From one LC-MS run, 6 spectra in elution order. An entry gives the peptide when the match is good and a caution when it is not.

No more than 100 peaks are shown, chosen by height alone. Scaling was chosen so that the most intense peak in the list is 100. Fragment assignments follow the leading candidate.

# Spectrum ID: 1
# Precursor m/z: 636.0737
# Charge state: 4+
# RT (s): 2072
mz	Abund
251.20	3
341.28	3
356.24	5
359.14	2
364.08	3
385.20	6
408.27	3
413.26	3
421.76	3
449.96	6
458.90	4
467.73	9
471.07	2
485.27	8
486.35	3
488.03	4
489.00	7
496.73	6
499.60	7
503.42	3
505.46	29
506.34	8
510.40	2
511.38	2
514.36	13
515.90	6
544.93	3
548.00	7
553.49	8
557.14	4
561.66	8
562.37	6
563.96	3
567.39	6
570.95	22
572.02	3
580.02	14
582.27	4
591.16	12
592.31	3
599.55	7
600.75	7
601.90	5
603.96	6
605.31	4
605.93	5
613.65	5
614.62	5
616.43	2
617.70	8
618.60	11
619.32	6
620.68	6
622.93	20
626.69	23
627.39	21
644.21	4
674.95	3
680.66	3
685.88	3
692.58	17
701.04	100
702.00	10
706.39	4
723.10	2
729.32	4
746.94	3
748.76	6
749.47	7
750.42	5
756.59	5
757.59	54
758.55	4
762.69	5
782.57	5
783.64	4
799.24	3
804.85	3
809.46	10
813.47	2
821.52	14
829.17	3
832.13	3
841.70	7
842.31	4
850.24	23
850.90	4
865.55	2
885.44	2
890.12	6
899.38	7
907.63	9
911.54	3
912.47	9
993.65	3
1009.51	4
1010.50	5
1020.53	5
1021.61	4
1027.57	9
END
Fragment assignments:
- 580.02: y10++
- 701.04: y12++
- 467.73: y12+++
- 757.59: y13++
- 821.52: y14++
- 850.24: y15++
- 907.63: y16++
- 485.27: b4
- 842.31: b7
- 899.38: b8
- 1027.57: b9
- 514.36: b9++
- 570.95: b10++
- 505.46: y13+++ or b9-H2O++
Peptide matches:
- KQVENQDGQINQQVDNAKENIK isolated at M+1 [0.95]
Elemental formula: C104H174N34O40 | Protein match: Uncharacterized protein (NWMN_2332, A0A0H3KAC7) | Organism: Staphylococcus aureus

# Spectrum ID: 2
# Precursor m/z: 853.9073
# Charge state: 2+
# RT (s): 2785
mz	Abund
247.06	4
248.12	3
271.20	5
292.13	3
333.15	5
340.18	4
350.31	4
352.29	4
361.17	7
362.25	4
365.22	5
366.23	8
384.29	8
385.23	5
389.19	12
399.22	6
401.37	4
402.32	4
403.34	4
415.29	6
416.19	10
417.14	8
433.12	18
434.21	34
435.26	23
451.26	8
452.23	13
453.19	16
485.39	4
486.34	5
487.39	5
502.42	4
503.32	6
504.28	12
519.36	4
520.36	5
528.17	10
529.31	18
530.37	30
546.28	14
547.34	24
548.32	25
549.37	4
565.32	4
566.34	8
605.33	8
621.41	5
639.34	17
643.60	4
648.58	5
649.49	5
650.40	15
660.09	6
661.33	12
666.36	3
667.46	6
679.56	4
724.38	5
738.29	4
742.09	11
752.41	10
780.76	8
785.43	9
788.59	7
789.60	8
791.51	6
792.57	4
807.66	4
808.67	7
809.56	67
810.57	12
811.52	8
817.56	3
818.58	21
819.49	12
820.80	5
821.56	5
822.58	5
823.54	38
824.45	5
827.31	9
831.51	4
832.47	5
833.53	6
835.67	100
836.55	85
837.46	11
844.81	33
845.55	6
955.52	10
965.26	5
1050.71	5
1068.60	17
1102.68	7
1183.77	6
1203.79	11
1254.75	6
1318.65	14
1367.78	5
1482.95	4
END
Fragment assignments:
- 389.19: y4
- 504.28: y5
- 605.33: y6
- 955.52: y9
- 1068.60: y10
- 1254.75: y12
- 1367.78: y13
- 742.09: y14++
- 785.43: y15++
- 340.18: b3
- 453.19: b4
- 639.34: b6
- 752.41: b7
- 1102.68: b10
- 1318.65: b12
- 486.34: y5-H2O
- 621.41: b6-H2O
- 833.53: b8-H2O
- 844.81: prec-H2O++
Peptide matches:
- HSDIADLVNHTN(+0.98)GQGK [0.98]
Elemental formula: C70H111N23O27 | Protein match: Probable cytosol aminopeptidase (ampA, A0A0H3K700) | Organism: Staphylococcus aureus

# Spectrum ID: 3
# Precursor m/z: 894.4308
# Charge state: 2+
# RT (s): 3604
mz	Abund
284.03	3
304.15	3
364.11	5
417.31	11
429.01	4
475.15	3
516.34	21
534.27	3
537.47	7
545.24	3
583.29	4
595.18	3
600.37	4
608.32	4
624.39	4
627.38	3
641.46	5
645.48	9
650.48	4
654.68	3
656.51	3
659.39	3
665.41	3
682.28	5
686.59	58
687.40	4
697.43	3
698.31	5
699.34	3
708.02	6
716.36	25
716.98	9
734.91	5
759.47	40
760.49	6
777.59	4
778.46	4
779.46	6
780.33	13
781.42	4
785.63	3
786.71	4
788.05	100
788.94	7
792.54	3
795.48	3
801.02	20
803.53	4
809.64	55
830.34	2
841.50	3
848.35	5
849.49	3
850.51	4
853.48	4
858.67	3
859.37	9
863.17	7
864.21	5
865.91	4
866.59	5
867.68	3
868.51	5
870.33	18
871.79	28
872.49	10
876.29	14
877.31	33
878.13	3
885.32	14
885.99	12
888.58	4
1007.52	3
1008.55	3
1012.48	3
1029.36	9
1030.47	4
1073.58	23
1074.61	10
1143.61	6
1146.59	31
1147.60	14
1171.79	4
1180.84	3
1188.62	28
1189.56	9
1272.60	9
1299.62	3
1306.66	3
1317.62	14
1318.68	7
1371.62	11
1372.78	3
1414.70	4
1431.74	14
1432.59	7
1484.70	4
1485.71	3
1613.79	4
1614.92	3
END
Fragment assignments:
- 304.15: y2
- 417.31: y3
- 516.34: y4
- 645.48: y5
- 759.47: y6
- 888.58: y7
- 1073.58: y8
- 1188.62: y9
- 1317.62: y10
- 659.39: y10++
- 1431.74: y11
- 716.36: y11++
- 809.64: y12++
- 865.91: y13++
- 600.37: b5
- 1029.36: b8
- 1143.61: b9
- 1272.60: b10
- 1371.62: b11
- 686.59: b11++
- 1484.70: b12
- 1613.79: b13
- 627.38: y5-H2O
- 1299.62: y10-H2O
- 1414.70: y11-NH3
- 583.29: b5-NH3
- 697.43: b6-H2O
- 698.31: b6-NH3
- 1012.48: b8-NH3
- 872.49: a7
- 885.32: prec-H2O++
- 699.34: b6-NH3 isotope
- 760.49: y6 isotope
- 1030.47: b8 isotope
- 1074.61: y8 isotope
- 1189.56: y9 isotope
- 1318.68: y10 isotope
- 1372.78: b11 isotope
- 1432.59: y11 isotope
- 1485.71: b12 isotope
- 1614.92: b13 isotope
Peptide matches:
- GLWNEDK(+57.02)ENEVIER [0.70]

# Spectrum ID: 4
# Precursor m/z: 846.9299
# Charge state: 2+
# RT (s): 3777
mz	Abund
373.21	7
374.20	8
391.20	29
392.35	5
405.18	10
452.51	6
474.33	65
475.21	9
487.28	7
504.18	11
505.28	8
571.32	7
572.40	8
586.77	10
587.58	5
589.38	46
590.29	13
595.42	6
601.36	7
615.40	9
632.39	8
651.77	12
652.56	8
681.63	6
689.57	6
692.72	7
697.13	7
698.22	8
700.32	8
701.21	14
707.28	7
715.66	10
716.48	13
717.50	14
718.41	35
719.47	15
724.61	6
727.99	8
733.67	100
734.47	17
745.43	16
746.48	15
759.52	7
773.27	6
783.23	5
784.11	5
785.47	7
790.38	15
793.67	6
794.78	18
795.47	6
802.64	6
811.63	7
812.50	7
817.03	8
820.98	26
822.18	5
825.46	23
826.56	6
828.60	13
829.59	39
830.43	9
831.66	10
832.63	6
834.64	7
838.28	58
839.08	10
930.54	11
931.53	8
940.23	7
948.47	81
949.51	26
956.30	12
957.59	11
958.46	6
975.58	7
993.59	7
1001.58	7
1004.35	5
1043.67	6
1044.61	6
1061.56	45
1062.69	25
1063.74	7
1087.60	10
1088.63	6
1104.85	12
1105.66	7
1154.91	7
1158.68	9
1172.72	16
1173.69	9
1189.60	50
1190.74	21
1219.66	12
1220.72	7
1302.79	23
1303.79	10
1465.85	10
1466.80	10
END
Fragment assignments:
- 474.33: y4
- 589.38: y5
- 718.41: y6
- 948.47: y8
- 1061.56: y9
- 1189.60: y10
- 595.42: y10++
- 1302.79: y11
- 1465.85: y12
- 733.67: y12++
- 391.20: b3
- 504.18: b4
- 632.39: b5
- 745.43: b6
- 975.58: b8
- 1219.66: b10
- 571.32: y5-H2O
- 572.40: y5-NH3
- 700.32: y6-H2O
- 1044.61: y9-NH3
- 373.21: b3-H2O
- 374.20: b3-NH3
- 487.28: b4-NH3
- 615.40: b5-NH3
- 957.59: b8-H2O
- 1087.60: b9-NH3
- 717.50: a6
- 838.28: prec-H2O++
- 392.35: b3 isotope
- 475.21: y4 isotope
- 590.29: y5 isotope
- 719.47: y6 isotope
- 949.51: y8 isotope
- 1062.69: y9 isotope
- 1088.63: b9-NH3 isotope
- 1190.74: y10 isotope
- 1220.72: b10 isotope
- 1303.79: y11 isotope
- 1466.80: y12 isotope
Peptide matches:
- NIYLQITEEN(+0.98)GNKR [0.98]
Elemental formula: C72H117N21O26 | Protein match: Putative long chain fatty acid-CoA ligase VraA (NWMN_0123, A0A0H3K687) | Organism: Staphylococcus aureus

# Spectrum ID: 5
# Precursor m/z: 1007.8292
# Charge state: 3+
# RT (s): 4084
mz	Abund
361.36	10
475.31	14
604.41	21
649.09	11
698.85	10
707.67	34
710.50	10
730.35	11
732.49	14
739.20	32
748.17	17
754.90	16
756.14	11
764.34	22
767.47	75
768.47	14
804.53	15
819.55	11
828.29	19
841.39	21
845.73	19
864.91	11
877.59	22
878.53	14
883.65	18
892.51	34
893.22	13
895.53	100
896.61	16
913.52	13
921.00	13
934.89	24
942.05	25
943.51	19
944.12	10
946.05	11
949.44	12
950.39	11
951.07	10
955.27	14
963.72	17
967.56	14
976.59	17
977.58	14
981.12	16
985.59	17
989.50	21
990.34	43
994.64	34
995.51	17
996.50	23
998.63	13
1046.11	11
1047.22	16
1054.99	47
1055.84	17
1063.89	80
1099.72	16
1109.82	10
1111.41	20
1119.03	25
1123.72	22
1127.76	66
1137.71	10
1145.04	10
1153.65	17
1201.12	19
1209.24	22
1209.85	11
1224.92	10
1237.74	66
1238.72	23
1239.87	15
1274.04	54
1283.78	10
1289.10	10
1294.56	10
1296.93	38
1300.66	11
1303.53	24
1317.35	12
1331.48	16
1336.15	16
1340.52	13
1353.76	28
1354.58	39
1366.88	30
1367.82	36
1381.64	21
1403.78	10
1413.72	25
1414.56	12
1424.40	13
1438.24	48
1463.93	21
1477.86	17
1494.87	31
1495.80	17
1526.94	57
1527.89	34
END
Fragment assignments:
- 361.36: y3
- 475.31: y4
- 604.41: y5
- 767.47: y6
- 895.53: y7
- 994.64: y8
- 1237.74: y10
- 1366.88: y11
- 1494.87: y12
- 748.17: y12++
- 804.53: y13++
- 1354.58: y23++
- 1403.78: y24++
- 1099.72: b10
- 707.67: b13++
- 893.22: b16++
- 1063.89: b19++
- 1209.85: b21++
- 1274.04: b22++
- 1331.48: b23++
- 1438.24: b25++
- 877.59: y7-H2O
- 976.59: y8-H2O
- 768.47: y6 isotope
- 896.61: y7 isotope
- 995.51: y8 isotope
- 1238.72: y10 isotope
- 1495.80: y12 isotope
Peptide matches:
- NTVTPTKVEEN(+0.98)EAIQEDQVQYENTLK [0.70]
- NTVTPTKVEENEAIQEDQ(+0.98)VQYENTLK [0.05]
The fragments leave the site open.

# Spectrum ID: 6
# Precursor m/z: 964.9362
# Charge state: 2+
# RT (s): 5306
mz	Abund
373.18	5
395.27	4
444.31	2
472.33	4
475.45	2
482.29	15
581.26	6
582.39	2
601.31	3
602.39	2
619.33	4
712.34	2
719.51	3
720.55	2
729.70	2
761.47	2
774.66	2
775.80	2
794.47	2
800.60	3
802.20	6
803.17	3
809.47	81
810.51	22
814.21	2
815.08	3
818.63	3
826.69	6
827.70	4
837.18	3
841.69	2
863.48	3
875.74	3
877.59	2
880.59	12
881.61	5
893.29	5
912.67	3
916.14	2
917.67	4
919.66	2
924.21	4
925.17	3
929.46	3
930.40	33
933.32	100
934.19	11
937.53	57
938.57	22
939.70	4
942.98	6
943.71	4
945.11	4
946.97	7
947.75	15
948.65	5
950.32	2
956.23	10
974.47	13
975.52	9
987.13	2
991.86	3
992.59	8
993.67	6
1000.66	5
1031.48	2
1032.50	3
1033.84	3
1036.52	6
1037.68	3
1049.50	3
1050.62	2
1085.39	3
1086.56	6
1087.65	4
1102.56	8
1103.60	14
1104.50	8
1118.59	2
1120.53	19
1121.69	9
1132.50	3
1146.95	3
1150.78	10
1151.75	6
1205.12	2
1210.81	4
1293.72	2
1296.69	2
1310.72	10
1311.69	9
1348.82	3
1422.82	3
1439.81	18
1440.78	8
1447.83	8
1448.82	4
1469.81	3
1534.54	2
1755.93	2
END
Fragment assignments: no assignments
Peptide matches: unidentified

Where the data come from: The biological material was derived from Staphylococcus aureus subsp. aureus str. Newman. Sample details: strain: Newman; material: cells; medium: chemically defined medium without methionine; treatment: methionine addition after methionine deprivation; dose: 10 mM methionine; time: 240 min after methionine addition; method: Orbitrap Elite, label-free. Enzyme used for proteolysis: trypsin. Fragmentation was carried out by CID. The fragment scans are low resolution (about ±0.5 m/z).